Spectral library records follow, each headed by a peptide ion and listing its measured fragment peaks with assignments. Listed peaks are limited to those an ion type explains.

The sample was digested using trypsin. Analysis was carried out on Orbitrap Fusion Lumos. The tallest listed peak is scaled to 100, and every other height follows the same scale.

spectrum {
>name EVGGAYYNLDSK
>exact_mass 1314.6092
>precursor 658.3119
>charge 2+
| Peak m/z | Relative intensity | Annotation |
| --- | --- | --- |
| 102.054 | 5 | a1 |
| 129.102 | 8 | y1-H2O |
| 136.076 | 26 | imm(Y) |
| 147.113 | 7 | y1 |
| 186.087 | 5 | int. GGA |
| 201.123 | 100 | a2 |
| 211.107 | 25 | b2-H2O |
| 216.134 | 4 | y2-H2O |
| 228.134 | 5 | int. NL |
| 229.118 | 10 | b2 |
| 234.145 | 26 | y2 |
| 268.129 | 22 | b3-H2O |
| 278.114 | 8 | int. YN |
| 299.138 | 6 | int. YY-CO |
| 325.150 | 48 | b4-H2O |
| 327.135 | 5 | int. YY |
| 331.162 | 4 | y3-H2O |
| 343.163 | 3 | b4 |
| 349.174 | 20 | y3 |
| 396.188 | 25 | b5-H2O |
| 441.173 | 8 | int. YYN |
| 451.716 | 3 | y7++ |
| 462.256 | 17 | y4 |
| 506.221 | 7 | int. YNLD |
| 559.258 | 7 | b6-H2O |
| 576.299 | 40 | y5 |
| 739.360 | 66 | y6 |
| 885.409 | 3 | y7-NH3 |
| 902.423 | 50 | y7 |
| 973.466 | 9 | y8 |
| 1030.487 | 14 | y9 |
| 1069.490 | 3 | y10-H2O |
| 1087.503 | 71 | y10 |
}
Confidence: 0.99

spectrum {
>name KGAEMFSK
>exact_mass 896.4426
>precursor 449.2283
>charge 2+
| Peak m/z | Relative intensity | Annotation |
| --- | --- | --- |
| 101.070 | 4 | int. GA-CO |
| 101.107 | 5 | a1 |
| 102.054 | 2 | imm(E) |
| 104.052 | 4 | imm(M) |
| 120.081 | 18 | imm(F) |
| 129.066 | 9 | int. GA |
| 129.102 | 76 | y1-H2O |
| 130.086 | 22 | y1-NH3 |
| 147.113 | 26 | y1 |
| 169.097 | 6 | b2-NH3 |
| 186.124 | 2 | b2 |
| 201.087 | 3 | int. AE |
| 216.134 | 10 | y2-H2O |
| 234.145 | 33 | y2 |
| 240.133 | 3 | b3-NH3 |
| 257.160 | 3 | b3 |
| 258.108 | 22 | int. GAE |
| 261.090 | 3 | int. EM |
| 332.127 | 4 | int. AEM |
| 369.176 | 11 | b4-NH3 |
| 381.212 | 26 | y3 |
| 386.203 | 8 | b4 |
| 389.148 | 13 | int. GAEM |
| 440.716 | 17 | precursor-NH3++ |
| 499.233 | 4 | b5-H2O |
| 500.218 | 8 | b5-NH3 |
| 512.253 | 15 | y4 |
| 517.242 | 13 | b5 |
| 636.316 | 4 | a6 |
| 641.293 | 6 | y5 |
| 647.285 | 2 | b6-NH3 |
| 664.306 | 9 | b6 |
| 712.333 | 17 | y6 |
| 751.341 | 13 | b7 |
| 769.352 | 100 | y7 |
| 897.450 | 43 | precursor |
}
Confidence: 0.99

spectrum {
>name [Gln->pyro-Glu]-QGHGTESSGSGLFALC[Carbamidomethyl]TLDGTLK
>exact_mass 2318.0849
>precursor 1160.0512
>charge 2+
| Peak m/z | Relative intensity | Annotation |
| --- | --- | --- |
| 110.071 | 24 | imm(H) |
| 129.102 | 24 | y1-H2O |
| 130.087 | 15 | y1-NH3 |
| 147.113 | 20 | y1 |
| 260.196 | 23 | y2 |
| 278.125 | 49 | a3 |
| 306.118 | 100 | b3 |
| 363.140 | 72 | b4 |
| 400.253 | 19 | y4-H2O |
| 418.264 | 76 | y4 |
| 446.178 | 65 | b5-H2O |
| 464.184 | 65 | b5 |
| 533.291 | 42 | y5 |
| 575.221 | 40 | b6-H2O |
| 593.225 | 64 | b6 |
| 646.369 | 23 | y6 |
| 662.252 | 38 | b7-H2O |
| 680.261 | 21 | b7 |
| 747.436 | 19 | y7 |
| 907.449 | 55 | y8 |
| 950.359 | 50 | b11-H2O |
| 968.374 | 24 | b11 |
| 1020.526 | 52 | y9 |
| 1053.457 | 24 | a12 |
| 1081.451 | 63 | b12 |
| 1091.566 | 31 | y10 |
| 1228.520 | 45 | b13 |
| 1299.565 | 27 | b14 |
}
Confidence: 0.99

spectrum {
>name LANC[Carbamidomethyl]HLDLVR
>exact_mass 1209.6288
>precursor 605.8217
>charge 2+
| Peak m/z | Relative intensity | Annotation |
| --- | --- | --- |
| 110.071 | 9 | imm(H) |
| 133.042 | 4 | imm(C(cam)) |
| 157.133 | 20 | a2 |
| 158.092 | 4 | y1-NH3 |
| 175.119 | 28 | y1 |
| 185.128 | 17 | b2 |
| 274.187 | 6 | y2 |
| 275.080 | 6 | int. NC[Carbamidomethyl] |
| 298.096 | 5 | int. C[Carbamidomethyl]H |
| 299.170 | 9 | b3 |
| 387.271 | 35 | y3 |
| 412.139 | 4 | int. NC[Carbamidomethyl]H |
| 448.222 | 6 | y7-NH3++ |
| 502.296 | 41 | y4 |
| 568.263 | 9 | a5 |
| 596.258 | 6 | b5 |
| 615.381 | 61 | y5 |
| 752.441 | 91 | y6 |
| 824.370 | 13 | b7 |
| 912.468 | 63 | y7 |
| 937.449 | 4 | b8 |
| 1009.487 | 20 | y8-NH3 |
| 1026.512 | 82 | y8 |
| 1080.524 | 13 | y9-NH3 |
| 1097.549 | 65 | y9 |
| 1210.629 | 100 | precursor |
}
Confidence: 0.99